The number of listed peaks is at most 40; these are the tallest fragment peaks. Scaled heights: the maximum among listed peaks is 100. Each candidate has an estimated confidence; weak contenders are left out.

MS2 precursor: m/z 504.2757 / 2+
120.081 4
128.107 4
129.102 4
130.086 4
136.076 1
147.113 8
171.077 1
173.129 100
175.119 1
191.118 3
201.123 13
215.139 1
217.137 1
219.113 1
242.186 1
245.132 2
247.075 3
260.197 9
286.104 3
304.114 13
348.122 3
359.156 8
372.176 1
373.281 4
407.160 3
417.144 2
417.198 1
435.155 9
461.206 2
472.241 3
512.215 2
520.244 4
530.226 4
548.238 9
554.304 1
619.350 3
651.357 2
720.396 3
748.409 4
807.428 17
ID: SLSTDMLIK
Est. probability: 0.99
Other possibilities: n/a
Chemical formula: C43H78N10O15S
Precursor mass error: -0.0 ppm
Intensity explained: 77%
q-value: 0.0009
Neutral mass: 1006.537 Da
Residues whose order the peaks leave open: S1-L2, D5-M6
Annotated peaks: y1 (147.113), y2 (260.197), y3 (373.281), y5 (619.350), y6 (720.396), y7 (807.428), b2 (201.123), y1-H2O (129.102), y1-NH3 (130.086), y2-H2O (242.186), a2 (173.129), int(ML-CO) (217.137), int(ML) (245.132), int(DM) (247.075), int(STD-H2O) (286.104), int(STD) (304.114), int(TDM) (348.122), int(LSTD) (417.198), int(STDM) (435.155), int(TDML) (461.206)

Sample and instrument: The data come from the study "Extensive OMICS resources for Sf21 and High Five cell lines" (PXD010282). Organisms in this study: Spodoptera frugiperda and Trichoplusia ni. Conditions of this sample: strain: Sf21; material: cells; extract: tryptic peptides, high pH reversed-phase prefractionated; method: MaxQuant Andromeda peak list, HCD FTMS. Cleaved with trypsin. Note that fragments of known charge are reported as if singly charged.